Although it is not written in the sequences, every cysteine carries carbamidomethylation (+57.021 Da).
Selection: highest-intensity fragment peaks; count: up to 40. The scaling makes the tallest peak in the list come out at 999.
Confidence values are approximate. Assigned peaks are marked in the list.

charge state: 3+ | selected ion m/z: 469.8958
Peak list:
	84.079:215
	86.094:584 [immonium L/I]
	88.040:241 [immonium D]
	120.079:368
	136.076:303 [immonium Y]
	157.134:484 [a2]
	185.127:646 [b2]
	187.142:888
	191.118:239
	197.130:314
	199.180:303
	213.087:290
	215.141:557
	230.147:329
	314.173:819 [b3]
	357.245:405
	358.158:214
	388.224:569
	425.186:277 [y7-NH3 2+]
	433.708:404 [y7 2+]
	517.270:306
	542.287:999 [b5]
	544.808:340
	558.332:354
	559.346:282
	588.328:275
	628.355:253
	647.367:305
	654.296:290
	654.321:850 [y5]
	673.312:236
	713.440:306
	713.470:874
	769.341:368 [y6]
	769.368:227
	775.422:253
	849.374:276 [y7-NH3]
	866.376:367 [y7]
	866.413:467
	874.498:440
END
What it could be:
  ALELDPDNETYK, fairly high, 90%
Mods: none; Calculated monoisotopic mass: 1406.6565 Da; Precursor error: +6.4 ppm; Explained intensity: 40%; Backbone bonds with an ion: 5 of 11; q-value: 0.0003; Source protein: Small glutamine-rich tetratricopeptide repeat-containing protein alpha (SGTA, O43765)

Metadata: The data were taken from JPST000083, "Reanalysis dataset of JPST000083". The sample derives from Homo sapiens. Deep proteome profiling of a human induced pluripotent stem cell line by single-shot LC-MS/MS on a two-meter monolithic silica C18 capillary column without prefractionation. there are no experimental groups. Cleaved with trypsin. Instrument of acquisition: TripleTOF 5600.